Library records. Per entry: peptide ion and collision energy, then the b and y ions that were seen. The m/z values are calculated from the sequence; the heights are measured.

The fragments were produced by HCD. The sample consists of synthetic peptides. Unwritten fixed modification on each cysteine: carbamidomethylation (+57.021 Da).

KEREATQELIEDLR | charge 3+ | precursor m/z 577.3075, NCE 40
[
175.12  22 (y1)
288.20  100 (y2)
307.67  1 (b5++)
358.19  3 (b6++)
403.23  9 (y3)
414.25  1 (b3)
422.22  6 (b7++)
486.74  9 (b8++)
532.27  25 (y4)
543.29  6 (b4)
614.33  4 (b5)
645.36  33 (y5)
715.37  7 (b6)
758.44  18 (y6)
801.41  2 (y13++)
843.43  7 (b7)
887.48  10 (y7)
972.47  12 (b8)
1085.56  2 (b9)
]

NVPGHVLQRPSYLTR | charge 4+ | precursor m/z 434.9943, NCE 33
[
175.12  14 (y1)
214.12  10 (b2)
276.17  5 (y2)
298.17  2 (y7+++)
368.70  2 (y6++)
389.25  4 (y3)
446.75  6 (y7++)
457.26  50 (y11+++)
476.27  29 (y12+++)
508.62  59 (y13+++)
510.78  22 (y8++)
549.81  1 (b10++)
552.31  4 (y4)
567.32  85 (y9++)
593.33  2 (b11++)
616.86  100 (y10++)
639.35  2 (y5)
685.39  25 (y11++)
713.90  54 (y12++)
736.40  16 (y6)
762.43  2 (y13++)
]

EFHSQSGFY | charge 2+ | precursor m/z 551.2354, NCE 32
[
182.08  100 (y1)
277.12  6 (b2)
329.15  13 (y2)
414.18  19 (b3)
501.21  6 (b4)
629.27  11 (b5)
716.30  6 (b6)
773.32  34 (b7)
920.39  17 (b8)
]

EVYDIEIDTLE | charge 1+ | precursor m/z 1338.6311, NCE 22
[
229.12  2 (b2)
362.19  2 (y3)
392.18  4 (b3)
477.22  2 (y4)
507.21  21 (b4)
590.30  11 (y5)
620.29  41 (b5)
719.35  17 (y6)
749.34  100 (b6)
862.42  71 (b7)
977.45  35 (b8)
1078.49  71 (b9)
1110.52  4 (y9)
1191.58  31 (b10)
]

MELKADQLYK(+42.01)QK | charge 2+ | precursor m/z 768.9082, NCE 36
[
147.11  13 (y1)
261.09  100 (b2)
275.17  18 (y2)
374.17  13 (b3)
445.28  58 (y3)
573.31  13 (b5)
582.32  19 (y9++)
608.34  41 (y4)
638.87  6 (y10++)
688.33  6 (b6)
721.42  17 (y5)
816.39  5 (b7)
849.48  14 (y6)
964.51  28 (y7)
1035.55  62 (y8)
1163.64  18 (y9)
1276.73  6 (y10)
]

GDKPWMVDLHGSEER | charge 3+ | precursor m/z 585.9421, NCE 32
[
173.06  3 (b2)
175.12  13 (y1)
301.15  3 (b3)
304.16  25 (y2)
357.66  50 (y6++)
358.17  12 (b6++)
398.20  5 (b4)
414.20  36 (y7++)
433.20  3 (y3)
471.72  6 (y8++)
520.24  10 (y4)
521.25  13 (y9++)
521.75  4 (b9++)
577.26  100 (y5)
584.28  4 (b5)
586.77  27 (y10++)
618.80  2 (b11++)
679.81  35 (y11++)
714.32  44 (y6)
715.32  14 (b6)
728.34  97 (y12++)
792.39  3 (y13++)
814.39  2 (b7)
827.40  21 (y7)
929.42  14 (b8)
942.43  34 (y8)
1041.50  29 (y9)
1042.50  16 (b9)
1172.54  40 (y10)
1358.62  6 (y11)
]

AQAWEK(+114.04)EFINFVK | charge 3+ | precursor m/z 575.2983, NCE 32
[
147.11  31 (y1)
200.10  100 (b2)
246.18  24 (y2)
271.14  36 (b3)
384.23  3 (y6++)
393.25  25 (y3)
414.70  2 (b6++)
457.22  7 (b4)
507.29  65 (y4)
569.82  24 (y8++)
586.26  10 (b5)
620.38  61 (y5)
634.34  12 (y9++)
666.32  2 (b10++)
727.38  20 (y10++)
762.90  22 (y11++)
767.45  76 (y6)
828.40  4 (b6)
896.49  70 (y7)
957.44  5 (b7)
1104.51  4 (b8)
1138.63  26 (y8)
1267.67  24 (y9)
]

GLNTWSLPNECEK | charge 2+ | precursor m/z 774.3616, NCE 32
[
147.11  5 (y1)
171.11  8 (b2)
276.16  2 (y2)
285.16  7 (b3)
386.20  9 (b4)
436.19  12 (y3)
565.23  7 (y4)
572.28  1 (b5)
679.27  5 (y5)
776.32  100 (y6)
889.41  21 (y7)
976.44  49 (y8)
1162.52  20 (y9)
1263.57  7 (y10)
1377.61  2 (y11)
]

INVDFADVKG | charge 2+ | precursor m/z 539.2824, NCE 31
[
204.13  27 (y2)
228.13  100 (b2)
303.20  27 (y3)
327.20  7 (b3)
418.23  11 (y4)
442.23  4 (b4)
489.27  17 (y5)
636.34  32 (y6)
751.36  48 (y7)
850.43  56 (y8)
964.47  38 (y9)
]

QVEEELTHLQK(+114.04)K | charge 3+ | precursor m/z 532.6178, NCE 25
[
147.11  3 (y1)
228.13  11 (b2)
357.18  2 (b3)
384.23  10 (y5++)
389.25  4 (y2)
434.75  25 (y6++)
491.30  36 (y7++)
517.31  7 (y3)
555.82  54 (y8++)
620.34  72 (y9++)
630.39  10 (y4)
684.86  100 (y10++)
725.37  2 (b11++)
734.39  12 (y11++)
767.45  4 (y5)
868.50  2 (y6)
]

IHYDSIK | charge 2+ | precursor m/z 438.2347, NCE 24
[
147.11  13 (y1)
251.15  34 (b2)
260.20  2 (y2)
347.23  9 (y3)
381.69  100 (y6++)
414.21  3 (b3)
462.26  5 (y4)
529.24  5 (b4)
616.27  7 (b5)
625.32  57 (y5)
729.36  3 (b6)
762.38  13 (y6)
]

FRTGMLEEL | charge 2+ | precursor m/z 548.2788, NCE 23
[
132.10  33 (y1)
261.14  17 (y2)
304.18  7 (b2)
390.19  4 (y3)
418.21  15 (b7++)
462.25  3 (b4)
482.73  37 (b8++)
503.27  4 (y4)
593.29  18 (b5)
706.37  41 (b6)
792.38  5 (y7)
835.41  100 (b7)
964.46  74 (b8)
]

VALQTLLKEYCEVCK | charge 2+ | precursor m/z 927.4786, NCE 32
[
147.11  19 (y1)
171.11  39 (b2)
284.20  21 (b3)
307.14  100 (y2)
406.21  21 (y3)
412.26  11 (b4)
513.30  14 (b5)
535.25  9 (y4)
558.25  4 (y8++)
626.39  21 (b6)
671.33  4 (y10++)
695.29  20 (y5)
721.85  9 (y11++)
739.47  10 (b7)
785.88  18 (y12++)
842.43  41 (y13++)
858.35  32 (y6)
877.94  21 (y14++)
987.39  51 (y7)
996.61  16 (b9)
1115.49  65 (y8)
1159.67  7 (b10)
1228.57  62 (y9)
1319.70  3 (b11)
1341.65  33 (y10)
1442.70  47 (y11)
1448.75  11 (b12)
1547.81  10 (b13)
1570.76  15 (y12)
]